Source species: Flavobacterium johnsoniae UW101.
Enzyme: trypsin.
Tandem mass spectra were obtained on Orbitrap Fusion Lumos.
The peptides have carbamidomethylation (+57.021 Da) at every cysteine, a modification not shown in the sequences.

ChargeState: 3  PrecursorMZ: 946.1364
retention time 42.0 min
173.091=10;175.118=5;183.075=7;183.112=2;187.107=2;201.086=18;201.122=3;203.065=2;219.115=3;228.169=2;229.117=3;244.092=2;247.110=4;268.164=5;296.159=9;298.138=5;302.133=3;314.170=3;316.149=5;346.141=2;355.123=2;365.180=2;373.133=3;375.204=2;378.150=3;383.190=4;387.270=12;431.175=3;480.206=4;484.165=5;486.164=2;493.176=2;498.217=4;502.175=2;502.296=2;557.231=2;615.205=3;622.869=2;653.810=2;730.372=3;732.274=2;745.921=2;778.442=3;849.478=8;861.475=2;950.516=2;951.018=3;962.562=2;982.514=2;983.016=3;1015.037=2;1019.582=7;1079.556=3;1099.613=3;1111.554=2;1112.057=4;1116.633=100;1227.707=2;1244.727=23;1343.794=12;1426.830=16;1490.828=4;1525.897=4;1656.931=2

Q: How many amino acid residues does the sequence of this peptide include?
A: The peptide is 26 residues long.

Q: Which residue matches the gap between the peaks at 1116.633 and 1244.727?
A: Subtraction gives 128.094, which matches the residue mass of lysine (K) (128.095).

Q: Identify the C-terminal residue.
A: Arginine, i.e. R.

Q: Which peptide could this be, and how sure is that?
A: EALSDVEEGADMVM(+15.99)VKPGIAYLDIVR, probability 95%

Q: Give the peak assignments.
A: 1116.633: y10 | 1244.727: y11 | 201.086: b2 | 1426.830: y13-CH4SO | 387.270: y3 | 1343.794: y12 | 173.091: a2 | 296.159: b3-H2O | 849.478: y7 | 183.075: b2-H2O | 1019.582: y9 | 316.149: internal LSD | 175.118: y1 | 268.164: internal PGI | 298.138: internal LSD-H2O | 247.110: internal VM(+15.99) | 1490.828: y13 | 498.217: b5-H2O | 1525.897: y14-CH4SO | 383.190: b4-H2O | 1112.057: y20 2+ iso1 | 431.175: internal SDVE | 219.115: internal VM(+15.99)-CO | 778.442: y6 | 983.016: y18 2+ iso1 | 201.122: internal LS | 314.170: b3 | 378.150: internal MVM(+15.99) | 229.117: internal VE | 1079.556: y20-CH4SO 2+ | 302.133: internal SDV | 1099.613: y10-NH3 | 951.018: y18-CH4SO 2+ iso1 | 373.133: internal EGAD | 244.092: internal GAD | 962.562: y8 | 493.176: internal DMVM(+15.99) | 228.169: internal VK | 502.296: y4 | 745.921: y13 2+ | 346.141: internal DMV | 622.869: y11 2+ | 1111.554: y20 2+ | 183.112: internal LS-H2O | 1656.931: y15-CH4SO | 950.516: y18-CH4SO 2+ | 982.514: y18 2+ | 375.204: internal M(+15.99)VK | 203.065: internal SD | 1227.707: y11-NH3